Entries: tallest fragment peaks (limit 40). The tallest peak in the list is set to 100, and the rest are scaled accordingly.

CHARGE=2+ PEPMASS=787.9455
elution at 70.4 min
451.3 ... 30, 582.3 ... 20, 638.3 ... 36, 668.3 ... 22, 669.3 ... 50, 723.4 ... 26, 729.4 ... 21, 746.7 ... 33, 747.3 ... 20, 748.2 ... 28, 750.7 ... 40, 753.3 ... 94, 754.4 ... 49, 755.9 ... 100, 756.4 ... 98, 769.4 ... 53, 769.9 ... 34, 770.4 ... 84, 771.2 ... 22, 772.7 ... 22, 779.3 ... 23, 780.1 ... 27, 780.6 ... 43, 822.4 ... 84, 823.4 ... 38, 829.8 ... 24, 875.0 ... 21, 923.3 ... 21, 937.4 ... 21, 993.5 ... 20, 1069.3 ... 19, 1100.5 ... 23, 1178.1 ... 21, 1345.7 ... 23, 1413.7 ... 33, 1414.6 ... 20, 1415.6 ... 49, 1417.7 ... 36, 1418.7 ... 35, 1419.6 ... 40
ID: (tmtpro)-AFIDANGMK(tmtpro) [tentative]; (tmtpro)-AFDIANGMK(tmtpro) [doubtful]
The order of two neighbouring residues is in doubt.
Observed mass: 1573.876 Da
Peak identities (top candidate):
| m/z | ion |
|---|---|
| 753.3 | y4 |
| 822.4 | b5 |
| 754.4 | y4 isotope |
| 823.4 | b5 isotope |
| 451.3 | y1 |
| 723.4 | a4 |
| 582.3 | y2 |
| 993.5 | b7 |

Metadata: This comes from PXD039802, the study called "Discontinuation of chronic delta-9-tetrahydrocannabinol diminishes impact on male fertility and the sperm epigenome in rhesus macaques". The sample was obtained from Macaca mulatta. Sample details: run type: fraction series; material: seminal fluid; mixed conditions: pre-THC, moderate THC, heavy THC and post-discontinuation samples plus pooled reference. Proteins were digested with trypsin. The data come from Orbitrap Fusion. Fragments were measured at unit resolution, so match them within 0.5 m/z.